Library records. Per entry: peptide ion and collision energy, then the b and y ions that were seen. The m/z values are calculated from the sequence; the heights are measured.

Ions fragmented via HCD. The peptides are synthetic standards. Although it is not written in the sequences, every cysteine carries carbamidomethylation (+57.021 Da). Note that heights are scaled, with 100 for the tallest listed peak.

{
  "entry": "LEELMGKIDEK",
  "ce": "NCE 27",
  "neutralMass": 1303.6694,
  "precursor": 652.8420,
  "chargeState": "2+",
  "m_z": [147.113, 243.134, 276.155, 372.177, 391.182, 410.715, 467.257, 485.261, 504.266, 531.779, 596.300, 616.301, 632.361, 689.383, 801.417, 820.423, 914.502, 933.507, 1029.529, 1062.550, 1158.571, 1191.593],
  "rel_int": [24, 100, 81, 85, 16, 3, 12, 33, 16, 67, 42, 15, 8, 86, 6, 79, 11, 53, 71, 71, 13, 12],
  "annotation": ["y1", "b2", "y2", "b3", "y3", "y7++", "y8++", "b4", "y4", "y9++", "y10++", "b5", "y5", "y6", "b7", "y7", "b8", "y8", "b9", "y9", "b10", "y10"]
}

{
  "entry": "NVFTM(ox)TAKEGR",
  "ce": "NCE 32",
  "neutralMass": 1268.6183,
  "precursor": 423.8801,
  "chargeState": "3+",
  "m_z": [175.119, 214.119, 232.140, 245.143, 280.661, 331.185, 361.183, 361.187, 404.703, 455.227, 455.229, 462.235, 489.278, 519.750, 528.761, 560.315, 661.363, 808.398, 909.446, 909.450],
  "rel_int": [21, 24, 50, 2, 2, 13, 45, 45, 39, 87, 87, 13, 45, 29, 64, 55, 100, 26, 8, 8],
  "annotation": ["y1", "b2", "y2", "y4++", "y5++", "y6++", "y3", "b3", "y7++", "y8++", "b8++", "b4", "y4", "b9++", "y9++", "y5", "y6", "y7", "y8", "b8"]
}

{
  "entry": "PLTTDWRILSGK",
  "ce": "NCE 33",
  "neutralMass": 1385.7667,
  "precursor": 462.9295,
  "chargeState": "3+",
  "m_z": [147.113, 204.134, 211.144, 291.166, 312.192, 404.250, 413.239, 430.261, 487.775, 492.269, 517.334, 528.266, 538.298, 588.822, 620.838, 645.364, 859.515, 974.542, 1075.589, 1176.637],
  "rel_int": [20, 13, 23, 16, 6, 4, 1, 100, 18, 1, 3, 7, 20, 42, 3, 24, 22, 20, 9, 1],
  "annotation": ["y1", "y2", "b2", "y3", "b3", "y4", "b4", "y7++", "y8++", "b8++", "y5", "b5", "y9++", "y10++", "b11++", "y11++", "y7", "y8", "y9", "y10"]
}

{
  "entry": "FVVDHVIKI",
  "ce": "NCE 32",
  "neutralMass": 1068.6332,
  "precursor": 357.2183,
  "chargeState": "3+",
  "m_z": [132.102, 247.144, 260.197, 305.208, 362.721, 373.281, 412.255, 472.349, 598.298, 609.408, 724.435, 823.504],
  "rel_int": [68, 14, 100, 40, 18, 21, 18, 13, 10, 19, 29, 9],
  "annotation": ["y1", "b2", "y2", "y5++", "y6++", "y3", "y7++", "y4", "b5", "y5", "y6", "y7"]
}

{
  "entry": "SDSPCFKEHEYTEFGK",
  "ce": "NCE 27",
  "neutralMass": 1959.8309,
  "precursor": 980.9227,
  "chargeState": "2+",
  "m_z": [204.134, 351.203, 581.293, 744.356, 805.825, 822.345, 836.377, 873.399, 879.359, 879.893, 951.388, 1010.458, 1139.500, 1217.489, 1267.595, 1380.552, 1414.664, 1481.600, 1610.643],
  "rel_int": [18, 42, 20, 12, 10, 6, 51, 12, 7, 100, 7, 14, 18, 7, 14, 10, 8, 7, 12],
  "annotation": ["y2", "y3", "y5", "y6", "b13++", "b7", "y13++", "y7", "b14++", "y14++", "b8", "y8", "y9", "b10", "y10", "b11", "y11", "b12", "b13"]
}

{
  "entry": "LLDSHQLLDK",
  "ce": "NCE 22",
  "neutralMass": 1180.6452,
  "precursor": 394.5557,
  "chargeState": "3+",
  "m_z": [147.113, 227.175, 262.140, 342.202, 375.224, 377.216, 420.732, 478.246, 488.308, 534.788, 616.366, 694.352, 807.436],
  "rel_int": [7, 9, 3, 1, 3, 6, 16, 100, 2, 75, 3, 2, 1],
  "annotation": ["y1", "b2", "y2", "b3", "y3", "y6++", "y7++", "y8++", "y4", "y9++", "y5", "b6", "b7"]
}

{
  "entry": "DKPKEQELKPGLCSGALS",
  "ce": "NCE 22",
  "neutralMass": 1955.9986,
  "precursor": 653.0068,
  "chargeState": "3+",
  "m_z": [106.050, 219.134, 244.129, 290.171, 428.214, 484.756, 548.803, 682.383, 762.398, 805.914, 834.425, 857.446, 861.413, 869.943, 926.485, 968.505],
  "rel_int": [9, 15, 2, 1, 1, 2, 6, 2, 3, 2, 7, 6, 7, 100, 26, 2],
  "annotation": ["y1", "y2", "b2", "y3", "b7++", "b8++", "b9++", "b12++", "b13++", "b14++", "b15++", "y16++", "y9", "b16++", "b17++", "b8"]
}

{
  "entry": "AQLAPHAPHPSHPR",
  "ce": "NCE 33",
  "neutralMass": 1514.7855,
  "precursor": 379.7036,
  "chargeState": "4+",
  "m_z": [175.119, 200.103, 205.119, 248.635, 272.172, 297.161, 313.187, 345.846, 365.691, 378.197, 409.231, 414.217, 449.736, 496.263, 518.265, 566.792, 593.315, 602.310, 730.374, 827.427, 898.464],
  "rel_int": [16, 26, 11, 4, 36, 65, 3, 12, 18, 24, 22, 9, 15, 39, 22, 15, 100, 5, 7, 67, 19],
  "annotation": ["y1", "b2", "y3++", "y4++", "y2", "y5++", "b3", "y9+++", "y6++", "y10+++", "y3", "y7++", "y8++", "y4", "y9++", "y10++", "y5", "y11++", "y6", "y7", "y8"]
}

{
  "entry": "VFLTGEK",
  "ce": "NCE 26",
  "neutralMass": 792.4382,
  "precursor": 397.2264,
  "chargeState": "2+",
  "m_z": [147.113, 247.144, 333.177, 347.692, 434.225, 547.309, 694.377],
  "rel_int": [24, 31, 18, 8, 46, 100, 71],
  "annotation": ["y1", "b2", "y3", "y6++", "y4", "y5", "y6"]
}

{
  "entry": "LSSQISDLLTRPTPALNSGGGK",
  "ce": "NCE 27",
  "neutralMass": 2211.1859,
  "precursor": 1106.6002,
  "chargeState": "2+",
  "m_z": [201.123, 204.134, 261.156, 318.177, 405.209, 416.214, 519.252, 529.298, 616.330, 632.336, 703.373, 731.357, 741.425, 800.426, 842.455, 844.441, 898.997, 957.525, 963.026, 998.527, 1006.542, 1033.547, 1050.058, 1154.628, 1214.674, 1255.675, 1368.759, 1412.774, 1481.844, 1580.864, 1683.902, 1693.948, 1807.991],
  "rel_int": [13, 9, 20, 42, 67, 52, 64, 35, 13, 30, 10, 58, 49, 100, 27, 21, 40, 13, 21, 91, 67, 18, 33, 41, 76, 66, 31, 57, 50, 26, 48, 27, 21],
  "annotation": ["b2", "y2", "y3", "y4", "y5", "b4", "y6", "b5", "b6", "y7", "y8", "b7", "y15++", "y9", "y17++", "b8", "y18++", "b9", "y19++", "y11", "y20++", "b21++", "y21++", "y12", "b11", "y13", "y14", "b13", "y15", "b15", "y17", "b16", "b17"]
}

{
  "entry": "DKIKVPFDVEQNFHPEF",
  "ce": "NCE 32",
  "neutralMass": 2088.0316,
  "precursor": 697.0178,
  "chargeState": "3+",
  "m_z": [166.086, 244.129, 341.218, 357.213, 392.182, 472.266, 485.308, 521.800, 529.241, 584.377, 586.322, 650.351, 753.338, 790.352, 918.410, 943.525, 1042.593, 1047.453, 1146.521, 1171.636],
  "rel_int": [100, 31, 8, 22, 49, 53, 9, 8, 13, 48, 14, 7, 12, 22, 26, 35, 18, 46, 10, 10],
  "annotation": ["y1", "b2", "b6++", "b3", "y3", "b8++", "b4", "b9++", "y4", "b5", "b10++", "b11++", "y12++", "y6", "y7", "b8", "b9", "y8", "y9", "b10"]
}

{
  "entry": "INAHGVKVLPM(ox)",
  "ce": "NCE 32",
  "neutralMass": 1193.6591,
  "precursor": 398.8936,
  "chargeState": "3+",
  "m_z": [166.053, 218.619, 228.134, 263.106, 299.171, 360.711, 376.190, 410.245, 436.230, 448.755, 475.258, 484.273, 493.252, 541.295, 592.320, 603.353, 702.422, 720.415, 759.443, 819.484, 896.502],
  "rel_int": [23, 1, 4, 100, 1, 1, 6, 3, 1, 13, 1, 1, 2, 3, 5, 2, 1, 3, 6, 15, 2],
  "annotation": ["y1", "b4++", "b2", "y2", "b3", "b7++", "y3", "b8++", "b4", "y8++", "y4", "y9++", "b5", "y10++", "b6", "y5", "y6", "b7", "y7", "b8", "y8"]
}

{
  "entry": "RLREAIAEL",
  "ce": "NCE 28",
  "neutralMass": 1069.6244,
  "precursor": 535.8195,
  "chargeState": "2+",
  "m_z": [132.102, 261.145, 278.172, 313.690, 332.182, 370.232, 405.751, 426.294, 470.272, 555.336, 914.531],
  "rel_int": [14, 6, 8, 7, 4, 7, 18, 5, 100, 4, 5],
  "annotation": ["y1", "y2", "b4++", "b5++", "y3", "b6++", "b7++", "b3", "b8++", "b4", "y8"]
}